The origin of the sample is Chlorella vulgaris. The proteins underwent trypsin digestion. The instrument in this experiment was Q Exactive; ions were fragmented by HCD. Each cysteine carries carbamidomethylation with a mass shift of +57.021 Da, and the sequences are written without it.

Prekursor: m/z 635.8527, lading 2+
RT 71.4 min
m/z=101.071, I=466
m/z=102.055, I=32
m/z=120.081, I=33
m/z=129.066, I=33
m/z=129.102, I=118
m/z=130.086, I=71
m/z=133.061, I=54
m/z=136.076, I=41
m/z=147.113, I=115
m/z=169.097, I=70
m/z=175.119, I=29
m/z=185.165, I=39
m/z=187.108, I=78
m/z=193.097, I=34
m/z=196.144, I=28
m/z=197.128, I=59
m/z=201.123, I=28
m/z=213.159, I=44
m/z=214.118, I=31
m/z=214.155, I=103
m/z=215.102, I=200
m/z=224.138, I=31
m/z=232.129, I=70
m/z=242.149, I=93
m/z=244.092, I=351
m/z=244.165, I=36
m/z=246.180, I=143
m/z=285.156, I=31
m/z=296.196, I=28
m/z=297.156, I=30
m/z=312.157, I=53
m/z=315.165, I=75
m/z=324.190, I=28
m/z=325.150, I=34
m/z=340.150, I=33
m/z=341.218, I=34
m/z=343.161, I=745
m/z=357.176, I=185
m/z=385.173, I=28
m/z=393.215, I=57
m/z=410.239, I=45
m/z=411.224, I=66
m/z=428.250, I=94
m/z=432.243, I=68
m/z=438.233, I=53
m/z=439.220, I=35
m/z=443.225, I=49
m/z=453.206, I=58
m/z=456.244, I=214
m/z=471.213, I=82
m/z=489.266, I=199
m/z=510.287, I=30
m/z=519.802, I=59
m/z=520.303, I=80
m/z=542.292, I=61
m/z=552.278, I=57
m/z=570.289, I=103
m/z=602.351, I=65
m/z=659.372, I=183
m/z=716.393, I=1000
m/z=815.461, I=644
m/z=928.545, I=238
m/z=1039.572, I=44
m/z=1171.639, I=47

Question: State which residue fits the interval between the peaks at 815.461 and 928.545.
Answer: The separation is 113.084, consistent with leucine or isoleucine (L/I) at residue mass 113.084.

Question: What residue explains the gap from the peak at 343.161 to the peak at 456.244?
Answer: Gap 113.083: leucine or isoleucine (L/I), residue mass 113.084.

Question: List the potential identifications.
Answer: VDQLVGGLGGEVK, 99%

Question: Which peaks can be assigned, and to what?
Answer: 101.071 [imm. Q], 102.055 [imm. E], 129.102 [y1-H2O], 130.086 [y1-NH3], 147.113 [y1], 185.165 [internal LV-CO], 187.108 [a2], 213.159 [internal LV], 214.118 [internal VGG], 214.155 [internal QL-CO], 215.102 [b2], 242.149 [internal QL], 244.092 [internal DQ], 246.180 [y2], 285.156 [internal GGLG], 315.165 [a3], 325.150 [b3-H2O], 341.218 [internal QLV], 343.161 [b3], 357.176 [internal DQL], 428.250 [a4], 432.243 [y4], 438.233 [b4-H2O], 439.220 [b4-NH3], 456.244 [b4], 489.266 [y5], 519.802 [y11-H2O++], 602.351 [y6], 659.372 [y7], 716.393 [y8], 815.461 [y9], 928.545 [y10], 1039.572 [y11-NH3], 1171.639 [y12]

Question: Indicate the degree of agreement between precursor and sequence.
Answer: With a calculated m/z of 635.8537, the error comes to -1.6 ppm.

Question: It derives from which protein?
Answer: Glutaredoxin-dependent peroxiredoxin (D9Q98_004694, A0A9D4TQE6), residues 14 to 26.

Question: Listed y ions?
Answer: y1, y2, y4, y5, y6, y7, y8, y9, y10 and y12.

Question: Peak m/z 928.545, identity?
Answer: Peak m/z 928.545 -> y10: the last 10 residues (LVGGLGGEVK), charge 1+.